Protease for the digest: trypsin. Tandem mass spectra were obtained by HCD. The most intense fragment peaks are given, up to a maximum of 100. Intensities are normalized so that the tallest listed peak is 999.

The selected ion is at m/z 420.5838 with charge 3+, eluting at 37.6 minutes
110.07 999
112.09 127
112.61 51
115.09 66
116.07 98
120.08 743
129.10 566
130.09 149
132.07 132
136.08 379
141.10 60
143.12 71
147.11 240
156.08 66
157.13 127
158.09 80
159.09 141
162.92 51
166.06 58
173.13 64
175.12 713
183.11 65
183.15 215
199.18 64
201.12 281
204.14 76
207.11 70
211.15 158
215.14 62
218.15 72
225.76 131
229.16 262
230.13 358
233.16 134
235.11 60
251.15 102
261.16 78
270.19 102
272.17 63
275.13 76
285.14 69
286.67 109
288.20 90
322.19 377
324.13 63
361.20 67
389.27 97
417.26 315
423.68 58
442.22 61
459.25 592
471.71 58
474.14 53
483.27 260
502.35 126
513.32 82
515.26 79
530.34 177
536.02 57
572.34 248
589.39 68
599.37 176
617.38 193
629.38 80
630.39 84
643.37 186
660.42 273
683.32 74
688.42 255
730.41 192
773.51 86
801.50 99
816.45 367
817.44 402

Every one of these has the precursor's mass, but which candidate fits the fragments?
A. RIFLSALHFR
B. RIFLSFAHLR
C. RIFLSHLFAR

Choice A (RIFLSALHFR). The b and y ion matches total 14 for A, 9 for B and 8 for C.

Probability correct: 99%
Peak annotations:
m/z 175.12: y1
m/z 322.19: y2
m/z 459.25: y3
m/z 230.13: y3(2+)
m/z 572.34: y4
m/z 286.67: y4(2+)
m/z 643.37: y5
m/z 730.41: y6
m/z 270.19: b2
m/z 417.26: b3
m/z 530.34: b4
m/z 617.38: b5
m/z 688.42: b6
m/z 801.50: b7
m/z 158.09: y1-NH3
m/z 442.22: y3-NH3
m/z 513.32: b4-NH3
m/z 599.37: b5-H2O
m/z 389.27: a3
m/z 502.35: a4
m/z 589.39: a5
m/z 660.42: a6
m/z 773.51: a7
m/z 173.13: internal-LS-CO
m/z 183.11: internal-LS-H2O
m/z 201.12: internal-LS
m/z 233.16: internal-IF-CO
m/z 251.15: internal-LH
m/z 261.16: internal-IF
m/z 110.07: Imm-H
m/z 112.09: Imm-R-NH3
m/z 120.08: Imm-F